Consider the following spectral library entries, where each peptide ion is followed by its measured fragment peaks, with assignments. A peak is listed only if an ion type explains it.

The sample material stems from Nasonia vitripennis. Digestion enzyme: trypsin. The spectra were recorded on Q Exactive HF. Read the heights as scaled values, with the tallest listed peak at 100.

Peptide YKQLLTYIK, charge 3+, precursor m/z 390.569
84.045 4 immonium Q-NH3
84.081 16 immonium K-NH3
86.097 100 immonium L/I
129.102 22 y1-H2O
130.086 9 y1-NH3
136.076 52 immonium Y
147.113 21 y1
237.123 8 int. TY-CO
260.196 18 y2
265.118 11 int. TY
420.222 4 b3
423.261 7 y3
524.309 15 y4
533.307 8 b4
Match confidence: 99%